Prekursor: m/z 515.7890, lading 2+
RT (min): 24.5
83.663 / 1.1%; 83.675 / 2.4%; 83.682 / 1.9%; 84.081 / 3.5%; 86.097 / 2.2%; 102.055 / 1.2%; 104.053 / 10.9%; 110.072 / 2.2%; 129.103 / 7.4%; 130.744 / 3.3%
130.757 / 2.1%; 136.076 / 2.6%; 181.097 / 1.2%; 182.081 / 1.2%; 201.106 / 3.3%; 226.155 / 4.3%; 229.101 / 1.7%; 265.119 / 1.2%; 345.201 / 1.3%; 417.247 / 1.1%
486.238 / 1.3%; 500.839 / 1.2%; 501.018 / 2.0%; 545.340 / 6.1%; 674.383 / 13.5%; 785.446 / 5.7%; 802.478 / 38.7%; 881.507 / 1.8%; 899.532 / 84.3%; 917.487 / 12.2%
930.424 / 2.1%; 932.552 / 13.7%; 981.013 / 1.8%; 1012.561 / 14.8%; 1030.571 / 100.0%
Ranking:
#1 MPKEKREL | 99%
Molecular formula: C44H79N13O13S; Calculated monoisotopic mass: 1029.5641 Da; Intensity explained: 78%; Cleavages seen: 5 of 7; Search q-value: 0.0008; Protein: Solute carrier organic anion transporter family member 2B1 (SLCO2B1, O94956); Location: 301-308; Taxon: Homo sapiens; Order taken from the database: R6-L8
Fragment ions:
m/z 417.247: y3
m/z 545.340: y4
m/z 674.383: y5
m/z 802.478: y6
m/z 899.532: y7
m/z 229.101: b2
m/z 486.238: b4
m/z 785.446: y6-NH3
m/z 201.106: a2
m/z 1030.571: p
m/z 226.155: internal-PK
m/z 84.081: K-NH3 immonium
m/z 86.097: L/I immonium
m/z 102.055: E immonium
m/z 104.053: M immonium

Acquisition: The sample originates from Homo sapiens. Recorded for this sample: material: lung tumor tissue; clinical group: non-small cell lung carcinoma; extract: MHC class I immunoprecipitation (W6/32), eluted peptides. Proteolytic digestion was not part of the sample preparation. Recorded on orbitrap.